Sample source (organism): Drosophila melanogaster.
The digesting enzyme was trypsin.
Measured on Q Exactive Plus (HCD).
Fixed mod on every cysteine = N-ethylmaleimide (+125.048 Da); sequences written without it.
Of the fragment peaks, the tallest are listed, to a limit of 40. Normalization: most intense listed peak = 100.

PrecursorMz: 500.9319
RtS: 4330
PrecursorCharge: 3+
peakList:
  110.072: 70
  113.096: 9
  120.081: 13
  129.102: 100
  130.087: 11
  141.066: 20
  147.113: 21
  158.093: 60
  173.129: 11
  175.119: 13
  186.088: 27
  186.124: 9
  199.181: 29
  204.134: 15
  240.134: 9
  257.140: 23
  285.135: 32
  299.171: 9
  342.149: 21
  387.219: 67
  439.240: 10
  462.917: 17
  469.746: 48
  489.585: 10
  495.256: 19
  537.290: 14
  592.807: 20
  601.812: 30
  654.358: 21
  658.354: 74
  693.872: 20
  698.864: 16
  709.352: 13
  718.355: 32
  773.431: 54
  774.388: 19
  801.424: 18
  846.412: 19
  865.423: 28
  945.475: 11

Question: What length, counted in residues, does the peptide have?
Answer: 13 residues in total.

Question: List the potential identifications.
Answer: NALEKVHQETFGK
Probability correct: 0.99
Other candidates: -

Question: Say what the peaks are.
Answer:
* 129.10 = y1-18
* 658.35 = y11^2+
* 110.07 = H immonium
* 158.09 = a2
* 601.81 = y10^2+
* 186.09 = b2
* 147.11 = y1
* 592.81 = y10-18^2+
* 693.87 = y12^2+
* 846.41 = y7
* 495.26 = parent-17^3+
* 462.92 = y12^3+
* 204.13 = y2
* 537.29 = y9^2+
* 120.08 = F immonium
* 709.35 = y6
* 130.09 = y1-17
* 945.48 = y8
* 439.24 = y11^3+
* 186.12 = y2-18
* 299.17 = b3